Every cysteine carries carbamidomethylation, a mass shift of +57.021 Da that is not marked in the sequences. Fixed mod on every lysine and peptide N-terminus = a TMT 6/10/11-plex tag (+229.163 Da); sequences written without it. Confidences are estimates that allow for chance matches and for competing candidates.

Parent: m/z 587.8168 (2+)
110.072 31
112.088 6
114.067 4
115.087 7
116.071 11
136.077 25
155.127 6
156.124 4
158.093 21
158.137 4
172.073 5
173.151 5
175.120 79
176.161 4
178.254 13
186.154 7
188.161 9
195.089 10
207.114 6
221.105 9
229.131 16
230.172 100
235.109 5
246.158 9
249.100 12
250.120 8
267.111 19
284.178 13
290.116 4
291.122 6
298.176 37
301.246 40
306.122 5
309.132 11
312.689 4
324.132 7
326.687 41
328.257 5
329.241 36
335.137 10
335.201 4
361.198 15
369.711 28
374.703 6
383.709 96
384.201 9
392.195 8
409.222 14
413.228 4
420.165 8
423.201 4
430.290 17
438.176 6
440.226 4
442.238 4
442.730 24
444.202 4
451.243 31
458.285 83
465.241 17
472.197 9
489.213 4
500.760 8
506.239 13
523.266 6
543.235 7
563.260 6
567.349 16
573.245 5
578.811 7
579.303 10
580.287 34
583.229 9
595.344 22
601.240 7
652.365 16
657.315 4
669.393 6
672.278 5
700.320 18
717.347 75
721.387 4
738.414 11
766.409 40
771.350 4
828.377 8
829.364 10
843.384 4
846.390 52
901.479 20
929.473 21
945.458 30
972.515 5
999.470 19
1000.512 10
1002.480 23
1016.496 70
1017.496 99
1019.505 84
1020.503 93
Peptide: VEHGNYAR (0.99)
Modifications: only the fixed ones
Precursor error: +8.2 ppm
Matched intensity: 60%
Bonds covered: 7 of 7
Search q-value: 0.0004
From protein: Hydantoinase/oxoprolinase (Dhaf_2734, B8FWE8)
Protein positions: 347-354
Measured neutral mass: 1173.619 Da
Fragment assignments:
- y1+, 175.120
- y2+, 246.158
- y3+, 409.222
- y4+, 523.266
- y5+, 580.287
- y6+, 717.347
- y7+, 846.390
- b1+, 329.241
- b2+, 458.285
- b3+, 595.344
- b4+, 652.365
- b4++, 326.687
- b5+, 766.409
- b5++, 383.709
- b6+, 929.473
- b6++, 465.241
- b7+, 1000.512
- b7++, 500.760
- y1-NH3+, 158.093
- y2-NH3+, 229.131
- y3-NH3+, 392.195
- y4-NH3+, 506.239
- y5-NH3+, 563.260
- y6-NH3+, 700.320
- y7-H2O+, 828.377
- y7-NH3+, 829.364
- b5-H2O++, 374.703
- a1+, 301.246
- a2+, 430.290
- a3+, 567.349
- a5+, 738.414
- a6+, 901.479
- a7+, 972.515
- prec-H2O++, 578.811
- prec-NH3++, 579.303
- int GN, 172.073
- int HG, 195.089
- int YA-CO, 207.114
- int YA, 235.109
- int EH-H2O, 249.100
- int EH, 267.111
- int EHG-H2O, 306.122
- int HGN, 309.132
- int EHG, 324.132
- int GNY, 335.137
- int EHGN, 438.176
- int HGNY, 472.197
- imm. H, 110.072
- imm. R-NH3, 112.088
- imm. Y, 136.077
- cleaved tag, 230.172

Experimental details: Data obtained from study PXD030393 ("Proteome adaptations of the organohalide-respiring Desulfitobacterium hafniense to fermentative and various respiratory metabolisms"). Sample species: Desulfitobacterium hafniense DCB-2. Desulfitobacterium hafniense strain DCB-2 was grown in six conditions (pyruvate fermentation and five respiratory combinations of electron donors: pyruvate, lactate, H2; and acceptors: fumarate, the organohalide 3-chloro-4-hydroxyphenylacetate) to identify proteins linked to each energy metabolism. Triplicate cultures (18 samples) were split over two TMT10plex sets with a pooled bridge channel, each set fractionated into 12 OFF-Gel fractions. Sample conditions: strain: DCB-2; material: cells; extract: OFF-Gel peptide fraction; fraction: 09. The digestion used trypsin. Acquired on Orbitrap Fusion Lumos with HCD.